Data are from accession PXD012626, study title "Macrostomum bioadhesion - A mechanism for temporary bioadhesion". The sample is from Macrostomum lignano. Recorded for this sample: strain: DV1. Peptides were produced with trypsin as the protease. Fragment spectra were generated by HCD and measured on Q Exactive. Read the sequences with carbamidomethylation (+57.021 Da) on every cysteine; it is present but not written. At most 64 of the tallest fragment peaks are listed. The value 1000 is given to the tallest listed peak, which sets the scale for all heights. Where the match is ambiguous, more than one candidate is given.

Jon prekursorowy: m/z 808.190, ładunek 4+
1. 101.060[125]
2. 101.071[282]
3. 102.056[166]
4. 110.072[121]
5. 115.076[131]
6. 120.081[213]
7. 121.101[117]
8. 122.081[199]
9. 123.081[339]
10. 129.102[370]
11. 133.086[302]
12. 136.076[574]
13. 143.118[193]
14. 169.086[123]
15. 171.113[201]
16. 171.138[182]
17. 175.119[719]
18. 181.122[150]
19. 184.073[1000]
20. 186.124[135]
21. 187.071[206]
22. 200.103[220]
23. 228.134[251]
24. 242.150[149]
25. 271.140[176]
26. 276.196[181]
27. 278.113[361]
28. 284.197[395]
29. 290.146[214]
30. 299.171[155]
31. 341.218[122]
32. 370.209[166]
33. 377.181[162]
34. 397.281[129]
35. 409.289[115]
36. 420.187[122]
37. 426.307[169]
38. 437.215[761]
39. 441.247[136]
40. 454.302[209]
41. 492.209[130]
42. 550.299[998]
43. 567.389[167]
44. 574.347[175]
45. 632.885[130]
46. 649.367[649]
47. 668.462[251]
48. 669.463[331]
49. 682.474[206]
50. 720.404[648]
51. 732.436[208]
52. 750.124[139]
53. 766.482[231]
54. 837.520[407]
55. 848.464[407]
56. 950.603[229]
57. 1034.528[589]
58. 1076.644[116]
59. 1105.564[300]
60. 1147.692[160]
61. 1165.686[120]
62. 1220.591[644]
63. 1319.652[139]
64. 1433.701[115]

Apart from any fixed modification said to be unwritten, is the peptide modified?
No, none.

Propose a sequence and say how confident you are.
LGILGLGAAAIGSAVQAAVYNVDAGEQAVIFDR (prob. 0.99)

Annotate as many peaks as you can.
175.119 [y1 +R]; 290.146 [y2 +D]; 437.215 [y3 +F]; 550.299 [y4 +I]; 649.367 [y5 +V]; 720.404 [y6 +A]; 848.464 [y7 +Q]; 1034.528 [y9 +GE]; 1105.564 [y10 +A]; 1220.591 [y11 +D]; 1319.652 [y12 +V]; 1433.701 [y13 +N]; 171.113 [b2 +LG]; 284.197 [b3 +I]; 397.281 [b4 +L]; 454.302 [b5 +G]; 567.389 [b6 +L]; 766.482 [b9 +GAA]; 837.520 [b10 +A]; 950.603 [b11 +I]; 1165.686 [b14 +GSA]; 420.187 [y3-17]; 1076.644 [b13-18]; 1147.692 [b14-18]; 143.118 [a2]; 426.307 [a5]; 187.071 [int DA]; 200.103 [int QA]; 228.134 [int VQ]; 242.150 [int LGA]; 271.140 [int QAA]; 278.113 [int YN]; 299.171 [int AVQ]; 341.218 [int GILG]; 370.209 [int AVQA]; 377.181 [int VYN]; 492.209 [int YNVD]; 101.071 [immonium Q]; 102.056 [immonium E]; 120.081 [immonium F]; 136.076 [immonium Y]

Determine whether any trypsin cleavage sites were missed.
Count: 0.